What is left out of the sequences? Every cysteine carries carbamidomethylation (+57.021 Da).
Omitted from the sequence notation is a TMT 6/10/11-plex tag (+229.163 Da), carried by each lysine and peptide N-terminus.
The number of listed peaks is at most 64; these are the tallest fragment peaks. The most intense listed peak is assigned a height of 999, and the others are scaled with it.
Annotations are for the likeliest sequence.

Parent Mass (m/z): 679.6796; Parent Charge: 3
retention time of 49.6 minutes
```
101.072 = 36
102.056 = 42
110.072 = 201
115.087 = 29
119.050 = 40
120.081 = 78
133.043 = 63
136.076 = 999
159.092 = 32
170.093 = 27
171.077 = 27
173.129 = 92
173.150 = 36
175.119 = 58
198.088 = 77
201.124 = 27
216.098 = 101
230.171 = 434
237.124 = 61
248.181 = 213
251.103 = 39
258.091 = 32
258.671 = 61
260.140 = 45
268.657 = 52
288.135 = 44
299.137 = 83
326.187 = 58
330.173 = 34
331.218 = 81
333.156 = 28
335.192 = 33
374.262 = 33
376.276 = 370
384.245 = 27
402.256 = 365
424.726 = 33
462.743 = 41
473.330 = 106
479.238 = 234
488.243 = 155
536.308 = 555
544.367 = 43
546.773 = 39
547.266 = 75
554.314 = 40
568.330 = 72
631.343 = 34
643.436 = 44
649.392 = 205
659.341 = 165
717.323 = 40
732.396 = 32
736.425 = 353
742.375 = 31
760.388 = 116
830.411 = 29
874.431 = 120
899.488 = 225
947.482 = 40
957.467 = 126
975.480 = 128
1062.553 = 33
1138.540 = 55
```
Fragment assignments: 376.276: y1, 536.308: y2, 268.657: y2(2+), 649.392: y3, 736.425: y4, 899.488: y5, 1062.553: y6, 331.218: b1, 402.256: b2, 659.341: b4, 760.388: b5, 874.431: b6, 975.480: b7, 1138.540: b8, 384.245: b2-H2O, 742.375: b5-H2O, 957.467: b7-H2O, 374.262: a2, 631.343: a4, 732.396: a5, 947.482: a7, 173.129: int(SL-CO), 198.088: int(TN-H2O), 201.124: int(SL), 216.098: int(TN), 251.103: int(YS), 258.091: int(PC), 133.043: immonium C(cam), 136.076: immonium Y, 230.171: whole tag
Candidate: TAPCTNTYYSLCK, probability 0.99
Molecular formula: C83[13C]8H143N19[15N]2O27S2 | Calculated mass: 2036.0113 Da | Protein's organism: Oreochromis niloticus

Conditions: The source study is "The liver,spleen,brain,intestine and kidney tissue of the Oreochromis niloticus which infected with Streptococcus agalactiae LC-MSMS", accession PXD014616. Sample species: Oreochromis niloticus niloticus. Conditions of this sample: fraction: 5. The protease here was trypsin. Fragmentation by HCD; spectra measured on Q Exactive.